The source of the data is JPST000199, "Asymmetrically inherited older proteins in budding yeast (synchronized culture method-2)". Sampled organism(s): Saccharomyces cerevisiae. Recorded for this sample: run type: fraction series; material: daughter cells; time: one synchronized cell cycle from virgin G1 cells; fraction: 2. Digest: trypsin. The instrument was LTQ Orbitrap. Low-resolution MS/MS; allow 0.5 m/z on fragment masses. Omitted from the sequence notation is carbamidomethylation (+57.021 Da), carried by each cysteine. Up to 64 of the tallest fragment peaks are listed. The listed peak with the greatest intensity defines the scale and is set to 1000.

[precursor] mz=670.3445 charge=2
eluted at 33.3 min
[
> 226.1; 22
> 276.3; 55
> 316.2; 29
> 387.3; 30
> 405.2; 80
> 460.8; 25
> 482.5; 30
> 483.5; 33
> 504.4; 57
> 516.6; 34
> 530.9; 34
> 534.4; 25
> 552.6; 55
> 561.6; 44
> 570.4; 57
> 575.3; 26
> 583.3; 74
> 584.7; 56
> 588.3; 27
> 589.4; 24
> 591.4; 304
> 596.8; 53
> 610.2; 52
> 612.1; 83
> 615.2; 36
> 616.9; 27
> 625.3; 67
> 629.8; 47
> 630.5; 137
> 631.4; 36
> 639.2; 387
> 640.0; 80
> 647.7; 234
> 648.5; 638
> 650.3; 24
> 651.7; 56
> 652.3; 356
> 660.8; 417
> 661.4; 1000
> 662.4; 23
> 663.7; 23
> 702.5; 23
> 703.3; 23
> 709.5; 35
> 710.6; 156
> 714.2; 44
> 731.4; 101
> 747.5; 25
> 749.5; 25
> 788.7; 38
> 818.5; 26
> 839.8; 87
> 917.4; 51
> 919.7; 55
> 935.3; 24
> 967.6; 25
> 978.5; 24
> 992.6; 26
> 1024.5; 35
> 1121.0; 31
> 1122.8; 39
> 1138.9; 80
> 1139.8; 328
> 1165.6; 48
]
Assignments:
276.3 y2
747.5 y6
818.5 y7
1139.8 y10
967.6 b9
1165.6 b11
504.4 b5-H2O
661.4 parent-H2O^2
Top candidate: LSSFSASMRPTR
Est. probability: 0.95
Modifications: none
Elemental formula: C56H94N18O18S
Monoisotopic mass: 1338.6714 Da
Error: +2.3 ppm
Backbone bonds with an ion: 6 of 11
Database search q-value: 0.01
Source protein: Putative uncharacterized protein YJR023C (YJR023C, P47094)
Protein positions: 68-79
Precursor neutral mass: 1338.674 Da